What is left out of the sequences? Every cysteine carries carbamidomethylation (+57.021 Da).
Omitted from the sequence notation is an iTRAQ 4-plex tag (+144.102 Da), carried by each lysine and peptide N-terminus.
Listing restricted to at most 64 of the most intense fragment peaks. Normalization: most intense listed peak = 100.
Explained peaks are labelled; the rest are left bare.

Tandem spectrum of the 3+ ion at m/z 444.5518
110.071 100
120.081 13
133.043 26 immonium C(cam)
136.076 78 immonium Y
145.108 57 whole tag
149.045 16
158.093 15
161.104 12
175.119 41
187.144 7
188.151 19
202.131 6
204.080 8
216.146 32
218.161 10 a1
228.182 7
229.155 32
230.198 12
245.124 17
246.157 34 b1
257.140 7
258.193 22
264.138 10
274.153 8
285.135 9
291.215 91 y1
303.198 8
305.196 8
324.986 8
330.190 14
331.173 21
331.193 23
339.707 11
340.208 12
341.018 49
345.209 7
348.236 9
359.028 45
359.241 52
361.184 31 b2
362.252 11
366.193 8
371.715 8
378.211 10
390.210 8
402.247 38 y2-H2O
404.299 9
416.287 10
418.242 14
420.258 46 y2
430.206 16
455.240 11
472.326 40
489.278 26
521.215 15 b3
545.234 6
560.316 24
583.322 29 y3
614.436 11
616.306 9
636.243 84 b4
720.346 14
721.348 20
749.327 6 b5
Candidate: TN(+0.98)CDLYEK (prob. 0.99)
Elemental formula: C51[13C]6H90N12[15N]2O20S; Mass error: +1.3 ppm; Bonds covered: 7 of 7; Protein match: Albumin (Alb, P07724); Protein positions: 414-421; Species: Mus musculus; Neutral mass: 1330.634 Da

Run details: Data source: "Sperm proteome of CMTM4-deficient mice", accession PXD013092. organism=Mus musculus. Sample details: material: sperm; itraq mix: Cmtm4 knockout and wild type. Digest: trypsin. MS/MS acquired on Q Exactive.